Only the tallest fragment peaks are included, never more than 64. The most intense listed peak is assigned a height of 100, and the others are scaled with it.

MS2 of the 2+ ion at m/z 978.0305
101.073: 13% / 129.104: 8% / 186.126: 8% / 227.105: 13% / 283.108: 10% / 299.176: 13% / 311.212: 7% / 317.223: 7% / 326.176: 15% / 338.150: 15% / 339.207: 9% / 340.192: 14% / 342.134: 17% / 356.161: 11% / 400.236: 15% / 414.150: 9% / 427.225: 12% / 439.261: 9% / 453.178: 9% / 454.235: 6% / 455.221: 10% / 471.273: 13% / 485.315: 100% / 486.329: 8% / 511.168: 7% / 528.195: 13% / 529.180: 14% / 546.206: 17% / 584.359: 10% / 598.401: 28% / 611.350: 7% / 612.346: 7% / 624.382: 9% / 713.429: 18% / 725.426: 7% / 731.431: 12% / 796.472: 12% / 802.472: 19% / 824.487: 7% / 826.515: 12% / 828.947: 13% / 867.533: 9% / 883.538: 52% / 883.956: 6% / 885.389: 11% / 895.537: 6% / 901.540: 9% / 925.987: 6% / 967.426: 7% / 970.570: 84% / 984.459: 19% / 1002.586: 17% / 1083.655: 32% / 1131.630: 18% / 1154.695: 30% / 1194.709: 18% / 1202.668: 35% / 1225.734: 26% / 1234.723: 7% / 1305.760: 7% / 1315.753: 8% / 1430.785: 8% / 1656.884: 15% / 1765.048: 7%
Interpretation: LGQPEDIAETVAFLAGPAR 99%
Mods: none
Theoretical neutral mass: 1954.0160 Da
Explained intensity: 25%
Bonds covered: 12 of 18
Precursor neutral mass: 1954.046 Da
Order not fixed by the main ion series: L1-Q3, P4-E5, G16-R19
Peaks accounted for: 101.073 (imm Q), 299.176 (b3), 339.207 (LAGP internal), 342.134 (PED internal), 400.236 (y4), 455.221 (PEDI internal), 471.273 (y5), 584.359 (y6), 731.431 (y7), 802.472 (y8), 828.947 (y16^2), 901.540 (y9), 1002.586 (y10), 1131.630 (y11), 1202.668 (y12), 1315.753 (y13), 1430.785 (y14), 1656.884 (y16)

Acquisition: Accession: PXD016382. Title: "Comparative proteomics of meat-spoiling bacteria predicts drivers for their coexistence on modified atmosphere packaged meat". Sample conditions: material: bacterial cells; medium: meat simulation medium; time: exponential growth phase. Protease: trypsin. MS/MS on Q Exactive HF-X, fragmentation by HCD.